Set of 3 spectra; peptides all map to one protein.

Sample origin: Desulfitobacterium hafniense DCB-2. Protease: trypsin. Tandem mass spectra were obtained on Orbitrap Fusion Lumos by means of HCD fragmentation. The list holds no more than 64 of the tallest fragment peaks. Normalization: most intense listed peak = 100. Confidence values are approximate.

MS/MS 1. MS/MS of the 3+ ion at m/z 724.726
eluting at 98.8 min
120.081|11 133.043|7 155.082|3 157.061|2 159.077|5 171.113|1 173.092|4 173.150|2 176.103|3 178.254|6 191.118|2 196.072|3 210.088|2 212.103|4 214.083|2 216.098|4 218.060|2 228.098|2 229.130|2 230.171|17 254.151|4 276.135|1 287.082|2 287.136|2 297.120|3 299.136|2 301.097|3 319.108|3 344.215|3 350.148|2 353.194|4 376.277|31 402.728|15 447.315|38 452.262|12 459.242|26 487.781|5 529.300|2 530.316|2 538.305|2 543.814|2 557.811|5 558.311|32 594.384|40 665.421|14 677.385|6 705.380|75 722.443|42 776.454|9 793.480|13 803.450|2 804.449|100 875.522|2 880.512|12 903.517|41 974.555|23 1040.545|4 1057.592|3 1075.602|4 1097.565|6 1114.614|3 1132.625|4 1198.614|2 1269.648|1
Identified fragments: y1 +K(+229.16) at 376.28, y2 +A at 447.32, y3 +F at 594.38, y4 +A at 665.42, y5 +G at 722.44, y6 +A at 793.48, y7 +S at 880.51, y8 +C(+57.02) at 1040.55, y9 +G at 1097.57, y10 +T at 1198.61, y11 +A at 1269.65, b1 +(+229.16)-N at 344.22, b2 +D at 459.24, b3 +V at 558.31, b4 +F at 705.38, b5 +V at 804.45, b6 +V at 903.52, b7 +A at 974.56, b8 +T at 1075.60, b9 +G at 1132.63, y6-NH3 at 776.45, b8-H2O at 1057.59, b9-H2O at 1114.61, a3 at 530.32, a4 at 677.39, a6 at 875.52, int. AT-H2O at 155.08, int. TG at 159.08, int. VA at 171.11, int. AT at 173.09, int. SAG at 216.10, int. GC(+57.02) at 218.06, int. GAF at 276.14, int. SAGA at 287.14, int. TGC(+57.02)-H2O at 301.10, int. TGC(+57.02) at 319.11, F immonium at 120.08, C(cam) immonium at 133.04, tag ion at 230.17
Leading candidate: (+229.16)-NDVFVVATGC(+57.02)SAGAFAK(+229.16) (99%)

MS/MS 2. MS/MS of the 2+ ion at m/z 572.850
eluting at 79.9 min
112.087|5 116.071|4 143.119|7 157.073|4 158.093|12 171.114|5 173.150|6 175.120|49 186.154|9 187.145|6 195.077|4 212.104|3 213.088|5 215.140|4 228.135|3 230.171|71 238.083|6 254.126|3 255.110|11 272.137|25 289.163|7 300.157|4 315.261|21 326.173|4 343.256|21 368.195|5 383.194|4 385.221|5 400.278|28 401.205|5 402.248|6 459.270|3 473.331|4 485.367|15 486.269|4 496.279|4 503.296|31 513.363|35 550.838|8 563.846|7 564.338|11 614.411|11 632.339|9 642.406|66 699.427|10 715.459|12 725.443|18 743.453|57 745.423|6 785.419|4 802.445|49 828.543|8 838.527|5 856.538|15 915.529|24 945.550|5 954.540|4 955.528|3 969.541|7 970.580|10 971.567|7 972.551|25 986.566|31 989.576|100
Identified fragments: y1 +R at 175.12, y2 +N at 289.16, y3 +L at 402.25, y4 +T at 503.30, y5 +E at 632.34, y6 +I at 745.42, y7 +G at 802.45, b1 +(+229.16)-L at 343.26, b2 +G at 400.28, b3 +I at 513.36, b4 +E at 642.41, b5 +T at 743.45, b6 +L at 856.54, b7 +N at 970.58, y1-NH3 at 158.09, y2-NH3 at 272.14, y3-NH3 at 385.22, y4-NH3 at 486.27, y7-NH3 at 785.42, b5-H2O at 725.44, b6-H2O at 838.53, a1 at 315.26, a3 at 485.37, a4 at 614.41, a5 at 715.46, a6 at 828.54, p-H2O++ at 563.85, p-NH3++ at 564.34, int. GI-CO at 143.12, int. GI at 171.11, int. TL-CO at 187.15, int. TL at 215.14, int. LN at 228.14, int. GIE at 300.16, int. GIET at 401.21, R-NH3 immonium at 112.09, tag ion at 230.17
Leading candidate: (+229.16)-LGIETLNR (99%)

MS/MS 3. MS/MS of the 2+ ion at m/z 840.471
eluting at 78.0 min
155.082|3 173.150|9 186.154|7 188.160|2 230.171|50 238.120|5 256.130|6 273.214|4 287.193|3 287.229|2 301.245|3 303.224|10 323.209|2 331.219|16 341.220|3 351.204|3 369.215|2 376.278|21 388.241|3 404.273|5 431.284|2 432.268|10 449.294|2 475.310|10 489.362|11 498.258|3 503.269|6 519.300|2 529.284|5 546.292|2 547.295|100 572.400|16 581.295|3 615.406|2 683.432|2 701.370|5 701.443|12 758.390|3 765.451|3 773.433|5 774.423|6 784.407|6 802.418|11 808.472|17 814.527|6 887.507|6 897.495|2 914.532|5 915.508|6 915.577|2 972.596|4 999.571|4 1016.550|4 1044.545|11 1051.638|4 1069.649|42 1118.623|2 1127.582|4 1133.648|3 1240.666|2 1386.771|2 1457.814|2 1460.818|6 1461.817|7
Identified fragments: y1 +K(+229.16) at 376.28, y2 +L at 489.36, y8 at 1133.65, b1 +(+229.16)-T at 331.22, b2 +T at 432.27, b3 +D at 547.30, b5 +PG at 701.37, b6 +T at 802.42, b7 +I at 915.51, b8 +E at 1044.55, y3-CH4SO at 572.40, y4-CH4SO at 701.44, y5-CH4SO at 814.53, y6-CH4SO at 915.58, y7-CH4SO at 972.60, y8-CH4SO at 1069.65, b3-H2O at 529.28, b6-H2O at 784.41, b7-H2O at 897.50, b9-CH4SO at 1127.58, b10-CH4SO at 1240.67, a1 at 303.22, a2 at 404.27, a3 at 519.30, a6 at 774.42, a7 at 887.51, a8 at 1016.55, p-CH4SO++ at 808.47, int. PG at 155.08, int. PGT-H2O at 238.12, int. PGT at 256.13, int. PGTI at 369.22, int. PGTIE at 498.26, tag ion at 230.17
Leading candidate: (+229.16)-TTDPGTIEM(+15.99)LK(+229.16) (99%)

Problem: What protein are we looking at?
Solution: Carbon monoxide dehydrogenase (Dhaf_2798, B8FXA3).

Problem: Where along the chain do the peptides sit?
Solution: TTDPGTIEMLK (28-38), LGIETLNR (150-157), NDVFVVATGCSAGAFAK (488-504).

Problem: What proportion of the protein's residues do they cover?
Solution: A total of 36 of 672 residues (5%).